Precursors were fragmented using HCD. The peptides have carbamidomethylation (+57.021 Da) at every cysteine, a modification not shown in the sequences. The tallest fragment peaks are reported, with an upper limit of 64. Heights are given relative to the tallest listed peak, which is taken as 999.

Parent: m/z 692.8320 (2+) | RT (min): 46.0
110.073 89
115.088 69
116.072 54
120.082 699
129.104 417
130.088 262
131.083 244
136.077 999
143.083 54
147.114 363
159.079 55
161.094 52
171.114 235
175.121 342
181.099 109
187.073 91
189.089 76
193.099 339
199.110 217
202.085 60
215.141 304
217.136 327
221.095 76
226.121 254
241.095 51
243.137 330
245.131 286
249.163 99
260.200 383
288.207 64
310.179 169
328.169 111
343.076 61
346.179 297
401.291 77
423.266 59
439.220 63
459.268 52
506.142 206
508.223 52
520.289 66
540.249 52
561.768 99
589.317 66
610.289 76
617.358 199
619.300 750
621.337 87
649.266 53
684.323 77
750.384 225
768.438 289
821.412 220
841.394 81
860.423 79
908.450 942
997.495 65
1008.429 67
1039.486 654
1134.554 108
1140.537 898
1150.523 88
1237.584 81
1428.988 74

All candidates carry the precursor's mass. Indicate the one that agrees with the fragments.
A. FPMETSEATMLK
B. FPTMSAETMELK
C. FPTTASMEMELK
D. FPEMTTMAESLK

B

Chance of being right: 0.99
Labelled peaks: immonium F 120.082 | y1-H2O 129.104 | y1-NH3 130.088 | internal SA-CO 131.083 | y1 147.114 | internal SA 159.079 | internal PT-CO 171.114 | internal PT-H2O 181.099 | internal PT 199.110 | internal EL-CO 215.141 | a2 217.136 | internal EL 243.137 | b2 245.131 | y2 260.200 | b3-H2O 328.169 | b3 346.179 | y4 520.289 | y10-H2O++ 561.768 | y11-H2O++ 610.289 | y11++ 619.300 | y5 621.337 | p-NH3++ 684.323 | y6 750.384 | y7 821.412 | y8 908.450 | y9 1039.486 | y10 1140.537 | y11 1237.584